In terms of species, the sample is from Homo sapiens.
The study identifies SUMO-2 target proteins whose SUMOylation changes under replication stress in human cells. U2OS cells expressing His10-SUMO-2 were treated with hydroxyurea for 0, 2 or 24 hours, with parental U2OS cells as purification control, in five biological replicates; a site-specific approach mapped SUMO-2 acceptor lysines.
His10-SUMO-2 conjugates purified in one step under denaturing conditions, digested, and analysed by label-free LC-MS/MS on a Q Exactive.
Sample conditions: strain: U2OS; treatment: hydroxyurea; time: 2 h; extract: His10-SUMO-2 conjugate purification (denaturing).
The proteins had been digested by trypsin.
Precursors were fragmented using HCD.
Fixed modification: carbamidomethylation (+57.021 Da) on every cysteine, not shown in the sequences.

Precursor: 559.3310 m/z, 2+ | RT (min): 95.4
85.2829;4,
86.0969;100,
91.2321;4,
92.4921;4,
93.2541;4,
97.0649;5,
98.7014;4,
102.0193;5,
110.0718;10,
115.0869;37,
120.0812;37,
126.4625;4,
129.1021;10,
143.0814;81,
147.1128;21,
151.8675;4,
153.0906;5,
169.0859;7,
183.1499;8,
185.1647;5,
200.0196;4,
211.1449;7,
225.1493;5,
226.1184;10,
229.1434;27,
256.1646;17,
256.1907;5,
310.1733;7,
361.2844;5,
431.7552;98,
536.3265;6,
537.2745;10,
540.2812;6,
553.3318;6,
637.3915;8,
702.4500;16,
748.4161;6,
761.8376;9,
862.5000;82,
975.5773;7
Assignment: [Carbamyl]-VLPQTILYK
Match probability: 85%
Modified residues: carbamylation on the N-terminus | Molecular formula: C53H88N12O14 | Precursor error: -6.1 ppm | Intensity explained: 72% | Cleavages seen: 5 of 8 | Source protein: E3 ubiquitin-protein ligase RNF216 (RNF216, Q9NWF9) | Species: Homo sapiens | Order not shown by the fragments: P3-Q4, T5-L7
Peaks accounted for: Imm-L/I = 86.0969 | a(1) = 115.0869 | y(1)-H2O = 129.1021 | b(1) = 143.0814 | y(1) = 147.1128 | internal LP-CO = 183.1499 | internal LP = 211.1449 | internal PQ = 226.1184 | b(2) = 256.1646 | y(2) = 310.1733 | y(7)(2+) = 431.7552 | internal PQTIL = 553.3318 | y(5) = 637.3915 | y(6)-NH3 = 748.4161 | y(7) = 862.5000 | y(8) = 975.5773